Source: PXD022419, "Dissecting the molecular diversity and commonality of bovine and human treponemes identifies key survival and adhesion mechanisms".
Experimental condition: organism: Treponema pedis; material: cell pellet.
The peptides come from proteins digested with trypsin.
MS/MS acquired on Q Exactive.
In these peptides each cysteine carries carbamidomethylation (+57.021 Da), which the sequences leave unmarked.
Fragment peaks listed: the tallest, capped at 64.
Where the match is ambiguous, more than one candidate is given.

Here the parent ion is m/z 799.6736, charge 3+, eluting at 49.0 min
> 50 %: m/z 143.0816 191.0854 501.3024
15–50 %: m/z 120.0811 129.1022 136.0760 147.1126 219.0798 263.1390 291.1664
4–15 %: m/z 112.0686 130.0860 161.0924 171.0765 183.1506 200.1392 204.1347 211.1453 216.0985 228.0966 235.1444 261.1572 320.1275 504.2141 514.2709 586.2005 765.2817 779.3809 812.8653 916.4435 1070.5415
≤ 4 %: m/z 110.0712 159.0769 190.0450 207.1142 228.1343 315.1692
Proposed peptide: SMTSGTGSFEM(ox)SFDHYDPISGK (confidence 90%)
PTMs: oxidation on M11 | Calculated monoisotopic mass: 2395.9937 Da | Precursor mass error: +2.2 ppm | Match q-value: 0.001 | Residues whose order the peaks leave open: S1-M2, S4-D14, H15-D17, P18-I19
Peak labels: 191.0854 -> a2, 501.3024 -> y5, 291.1664 -> y3, 219.0798 -> b2, 129.1022 -> y1-H2O, 147.1126 -> y1, 136.0760 -> Y immonium, 120.0811 -> F immonium, 204.1347 -> y2, 130.0860 -> y1-NH3, 916.4435 -> y8, 216.0985 -> int. GTG, 183.1506 -> int. PI-CO, 320.1275 -> b3, 211.1453 -> int. PI, 110.0712 -> H immonium, 159.0769 -> int. GT